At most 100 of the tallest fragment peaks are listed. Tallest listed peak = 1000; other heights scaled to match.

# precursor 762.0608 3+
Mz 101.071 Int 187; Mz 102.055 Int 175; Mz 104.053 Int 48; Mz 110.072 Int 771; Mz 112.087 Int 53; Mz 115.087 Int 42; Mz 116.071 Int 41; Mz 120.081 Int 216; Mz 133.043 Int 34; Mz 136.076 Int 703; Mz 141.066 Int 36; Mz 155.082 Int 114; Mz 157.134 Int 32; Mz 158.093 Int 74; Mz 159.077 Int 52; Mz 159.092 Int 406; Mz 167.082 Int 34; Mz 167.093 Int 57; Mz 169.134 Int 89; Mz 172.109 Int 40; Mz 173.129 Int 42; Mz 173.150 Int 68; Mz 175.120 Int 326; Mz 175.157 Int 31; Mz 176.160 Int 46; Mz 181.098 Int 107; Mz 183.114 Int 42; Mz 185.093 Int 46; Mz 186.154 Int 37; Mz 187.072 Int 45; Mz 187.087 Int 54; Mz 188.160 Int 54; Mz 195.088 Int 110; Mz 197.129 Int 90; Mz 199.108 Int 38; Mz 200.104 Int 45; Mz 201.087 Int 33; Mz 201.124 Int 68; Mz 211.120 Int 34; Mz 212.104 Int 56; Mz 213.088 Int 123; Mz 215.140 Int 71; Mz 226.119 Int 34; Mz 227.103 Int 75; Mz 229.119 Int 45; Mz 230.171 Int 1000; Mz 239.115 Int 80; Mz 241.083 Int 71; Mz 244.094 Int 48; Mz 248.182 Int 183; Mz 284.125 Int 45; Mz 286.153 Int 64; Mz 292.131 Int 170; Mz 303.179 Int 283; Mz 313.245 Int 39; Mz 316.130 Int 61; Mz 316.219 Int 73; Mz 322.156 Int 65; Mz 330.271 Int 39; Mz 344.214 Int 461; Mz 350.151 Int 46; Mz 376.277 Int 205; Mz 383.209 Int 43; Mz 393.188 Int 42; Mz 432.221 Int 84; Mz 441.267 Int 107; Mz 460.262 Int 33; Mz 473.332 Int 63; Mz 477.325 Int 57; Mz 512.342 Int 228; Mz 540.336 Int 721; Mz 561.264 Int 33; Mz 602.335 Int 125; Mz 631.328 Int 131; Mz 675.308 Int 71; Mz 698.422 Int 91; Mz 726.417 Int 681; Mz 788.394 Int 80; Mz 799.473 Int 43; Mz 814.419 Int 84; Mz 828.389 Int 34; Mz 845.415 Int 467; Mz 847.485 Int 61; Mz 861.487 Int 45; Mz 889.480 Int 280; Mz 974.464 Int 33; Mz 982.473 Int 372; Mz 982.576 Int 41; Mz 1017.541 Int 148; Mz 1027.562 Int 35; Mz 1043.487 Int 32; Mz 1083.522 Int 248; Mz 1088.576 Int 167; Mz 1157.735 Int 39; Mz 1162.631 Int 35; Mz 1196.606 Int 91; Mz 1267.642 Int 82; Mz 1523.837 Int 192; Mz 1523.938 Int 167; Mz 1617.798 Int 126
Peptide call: [TMT6plex]-NPVWYQALTHGLNEEQR (0.99)
Chemical formula: C99[13C]4H155N28[15N]O30
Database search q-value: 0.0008
Measured neutral mass: 2283.161 Da
Peak annotations:
y1	175.12
y2	303.18
y3	432.22
y4	561.26
y5	675.31
y6	788.39
y7	845.42
y8	982.47
y9	1083.52
y10	1196.61
y11	1267.64
b1	344.21
b2	441.27
b3	540.34
b4	726.42
b5	889.48
b6	1017.54
b7	1088.58
y1-NH3	158.09
y2-NH3	286.15
y7-NH3	828.39
a1	316.22
a3	512.34
a4	698.42
a5	861.49
HG-CO internal	167.09
PV-CO internal	169.13
QA-CO internal	172.11
HG internal	195.09
PV internal	197.13
QA internal	200.10
TH-CO internal	211.12
LT internal	215.14
TH internal	239.12
NE internal	244.09
YQ internal	292.13
WY-CO internal	322.16
WY internal	350.15
PVW internal	383.21
imm(Q)	101.07
imm(E)	102.06
imm(H)	110.07
imm(R-NH3)	112.09
imm(Y)	136.08
imm(W)	159.09
intact tag	230.17

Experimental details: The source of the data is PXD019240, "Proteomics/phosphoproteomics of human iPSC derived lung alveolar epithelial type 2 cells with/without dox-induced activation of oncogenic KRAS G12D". The material is from Homo sapiens. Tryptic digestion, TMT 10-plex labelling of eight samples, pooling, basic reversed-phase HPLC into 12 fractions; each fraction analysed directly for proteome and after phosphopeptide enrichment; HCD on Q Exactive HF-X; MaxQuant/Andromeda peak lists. Recorded for this sample: strain: iPSC line with NKX2-1 GFP and SFTPC tdTomato reporters; material: iPSC-derived alveolar epithelial type 2 cells; genotype: doxycycline-inducible KRAS G12D in AAVS1; extract: whole proteome; tmt mix: doxycycline vs vehicle. The digesting enzyme was trypsin. Mass spectrometer used: Q Exactive HF-X. Fragments with a clear isotope pattern were recalculated as singly charged ions.